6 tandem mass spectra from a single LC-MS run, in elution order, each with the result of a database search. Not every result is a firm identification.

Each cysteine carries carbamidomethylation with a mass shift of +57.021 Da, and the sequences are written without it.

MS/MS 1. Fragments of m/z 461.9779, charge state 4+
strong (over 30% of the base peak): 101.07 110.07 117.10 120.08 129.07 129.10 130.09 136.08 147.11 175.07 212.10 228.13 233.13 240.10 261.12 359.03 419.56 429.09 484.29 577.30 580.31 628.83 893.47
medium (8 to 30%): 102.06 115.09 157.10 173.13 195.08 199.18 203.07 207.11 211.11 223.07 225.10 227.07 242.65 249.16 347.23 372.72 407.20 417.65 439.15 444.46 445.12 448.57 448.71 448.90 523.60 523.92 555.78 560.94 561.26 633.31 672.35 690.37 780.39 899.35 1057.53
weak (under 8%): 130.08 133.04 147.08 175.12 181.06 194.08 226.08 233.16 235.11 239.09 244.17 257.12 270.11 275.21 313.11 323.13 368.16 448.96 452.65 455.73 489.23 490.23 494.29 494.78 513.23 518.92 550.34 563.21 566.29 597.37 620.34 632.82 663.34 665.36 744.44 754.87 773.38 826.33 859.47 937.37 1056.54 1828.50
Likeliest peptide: EQQDSPGDKDFLHSLK picked at isotope +1 [firm, 99%]
Elemental formula: C79H122N22O29; Share of listed intensity explained: 39%; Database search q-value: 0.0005
Annotation:
101.07  imm. Q
102.06  a1
110.07  imm. H
120.08  imm. F
129.10  y1-H2O
130.09  y1-NH3
147.11  y1
240.10  b2-H2O
242.65  y4++
270.11  int(PGD)
347.23  y3
368.16  b3-H2O
372.72  y6++
419.56  y11+++
448.57  y12+++
484.29  y4
494.29  y8++
513.23  int(PGDKD)
580.31  y10++
597.37  y5
628.83  y11++
663.34  y12-H2O++
672.35  y12++
744.44  y6
859.47  y7

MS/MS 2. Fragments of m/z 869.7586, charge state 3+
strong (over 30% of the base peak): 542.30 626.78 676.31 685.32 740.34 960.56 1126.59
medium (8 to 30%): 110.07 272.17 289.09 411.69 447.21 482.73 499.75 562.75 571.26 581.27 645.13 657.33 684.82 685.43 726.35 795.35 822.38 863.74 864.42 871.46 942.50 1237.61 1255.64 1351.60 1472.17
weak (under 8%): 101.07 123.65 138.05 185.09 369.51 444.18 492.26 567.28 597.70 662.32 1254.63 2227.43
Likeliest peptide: RDGDGALHAACQVQPSATLDAAQPR picked at isotope +2 [firm, 99%]
Elemental formula: C106H173N37O38S; Share of listed intensity explained: 69%; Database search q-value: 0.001; Protein's organism: Macaca mulatta
Annotation:
101.07  imm. Q
110.07  imm. H
185.09  int(PS)
272.17  y2
289.09  int(CQ)
411.69  b8++
444.18  b4
447.21  b9++
482.73  b10++
542.30  y5
562.75  b11++
626.78  b12++
657.33  y6
676.31  b13++
685.32  b7
740.34  b14++
822.38  b8
871.46  y8
942.50  y9
1126.59  y11
1237.61  y12-NH3
1254.63  y12
1351.60  b13

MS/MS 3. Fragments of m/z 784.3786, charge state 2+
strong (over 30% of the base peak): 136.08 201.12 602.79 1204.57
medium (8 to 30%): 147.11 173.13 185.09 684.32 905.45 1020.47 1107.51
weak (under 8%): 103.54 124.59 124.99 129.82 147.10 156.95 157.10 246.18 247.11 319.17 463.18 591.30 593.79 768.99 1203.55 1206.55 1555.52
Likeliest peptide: SLYPSN[+0.9840]SQVSEEVK [firm, 98%]
Elemental formula: C67H106N16O27; Share of listed intensity explained: 91%; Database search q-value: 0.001
Annotation:
136.08  imm. Y
147.11  y1
157.10  int(PS-CO)
173.13  a2
185.09  int(PS)
201.12  b2
246.18  y2
463.18  int(YPSN[+0.9840])
591.30  y5
593.79  y11-H2O++
602.79  y11++
684.32  y12++
905.45  y8
1020.47  y9
1107.51  y10
1204.57  y11

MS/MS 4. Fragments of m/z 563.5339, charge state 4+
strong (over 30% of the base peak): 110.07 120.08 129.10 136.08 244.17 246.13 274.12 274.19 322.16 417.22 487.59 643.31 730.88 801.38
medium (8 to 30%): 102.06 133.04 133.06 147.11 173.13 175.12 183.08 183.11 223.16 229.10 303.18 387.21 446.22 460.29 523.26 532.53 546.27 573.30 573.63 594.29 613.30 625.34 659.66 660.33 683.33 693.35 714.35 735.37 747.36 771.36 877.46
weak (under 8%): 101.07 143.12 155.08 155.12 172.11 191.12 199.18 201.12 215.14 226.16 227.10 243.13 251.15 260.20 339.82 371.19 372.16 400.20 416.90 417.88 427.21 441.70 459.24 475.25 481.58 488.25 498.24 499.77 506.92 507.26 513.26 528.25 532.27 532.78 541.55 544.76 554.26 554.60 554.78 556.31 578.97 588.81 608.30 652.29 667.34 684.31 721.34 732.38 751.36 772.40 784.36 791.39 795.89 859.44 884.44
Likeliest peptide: CLLEQLKPCHGLSAPENGAR picked at isotope +1 [firm, 99%]
Elemental formula: C94H156N30O30S2; Share of listed intensity explained: 48%; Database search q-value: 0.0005
Annotation:
101.07  imm. Q
102.06  imm. E
110.07  imm. H
133.04  a1
173.13  int(LS-CO)
175.12  y1
183.11  int(LS-H2O)
201.12  int(LS)
215.14  int(LE-CO)
226.16  int(KP)
227.10  int(PE)
243.13  int(LE)
246.13  a2
274.12  b2
303.18  y3
322.16  y6++
371.19  int(LEQ)
387.21  b3
400.20  y4-NH3
417.22  y4
427.21  b10+++
446.22  b11+++
498.24  b4-H2O
528.25  y5-H2O
546.27  y5
554.78  y11++
578.97  y16+++
643.31  y6
659.66  y18+++
660.33  b11-NH3++
683.33  y13++
714.35  y7
747.36  y14++
784.36  y8-NH3
795.89  b14-NH3++
801.38  y8
859.44  y16-NH3++

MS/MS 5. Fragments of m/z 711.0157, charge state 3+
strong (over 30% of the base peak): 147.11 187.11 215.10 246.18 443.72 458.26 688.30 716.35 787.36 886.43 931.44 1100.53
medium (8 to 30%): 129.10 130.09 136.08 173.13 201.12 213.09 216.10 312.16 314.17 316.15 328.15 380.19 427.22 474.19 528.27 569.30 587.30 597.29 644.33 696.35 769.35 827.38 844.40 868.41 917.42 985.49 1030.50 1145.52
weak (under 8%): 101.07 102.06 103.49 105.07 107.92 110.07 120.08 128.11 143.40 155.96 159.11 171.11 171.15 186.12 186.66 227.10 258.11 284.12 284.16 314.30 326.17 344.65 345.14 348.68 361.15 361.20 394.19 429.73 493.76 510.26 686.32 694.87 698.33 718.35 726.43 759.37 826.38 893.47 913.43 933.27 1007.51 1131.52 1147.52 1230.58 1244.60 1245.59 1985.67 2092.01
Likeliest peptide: TPEVTCVVVDVSQEEPDVK picked at isotope +1 [good, 95%]
Elemental formula: C90H148N22O35S; Share of listed intensity explained: 77%; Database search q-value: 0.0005
Annotation:
101.07  imm. Q
102.06  imm. E
129.10  y1-H2O
130.09  y1-NH3
147.11  y1
159.11  int(VS-CO)
171.11  a2
173.13  int(VT-CO)
187.11  int(VS)
201.12  int(VT)
213.09  int(PD)
215.10  int(VD)
216.10  int(SQ)
227.10  int(PE)
246.18  y2
312.16  int(PDV)
314.17  int(VVD)
326.17  int(PEV)
328.15  b3
361.15  int(VTC)
361.20  y3
427.22  b4
458.26  y4
510.26  b5-H2O
528.27  b5
569.30  y5-H2O
587.30  y5
686.32  int(PEVTCV)
688.30  b6
698.33  y6-H2O
716.35  y6
759.37  a7
769.35  b7-H2O
787.36  b7
827.38  y7-NH3
844.40  y7
868.41  b8-H2O
886.43  b8
913.43  y8-H2O
931.44  y8
985.49  b9
1030.50  y9
1100.53  b10
1145.52  y10
1244.60  y11

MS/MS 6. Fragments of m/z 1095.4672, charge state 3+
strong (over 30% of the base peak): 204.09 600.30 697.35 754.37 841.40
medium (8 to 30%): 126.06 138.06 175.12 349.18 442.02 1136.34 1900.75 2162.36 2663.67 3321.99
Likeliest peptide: GFTMIGEHSIYCTVN[+0.9840]DDEGEWSGPPPACR picked at isotope +1 [speculative, 30%]; alternatively GFTMIGEHSIYCTVNDDEGEWSGPPPACR picked at isotope +2 [speculative, 30%]
Annotation for the leading candidate:
175.12  y1
349.18  y6++
600.30  y5
697.35  y6
754.37  y7
841.40  y8

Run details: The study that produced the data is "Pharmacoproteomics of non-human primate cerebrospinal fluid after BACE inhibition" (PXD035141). Species of origin: Macaca mulatta. The sample: material: cerebrospinal fluid. The enzyme used for digestion was trypsin. Instrument: Q Exactive, HCD.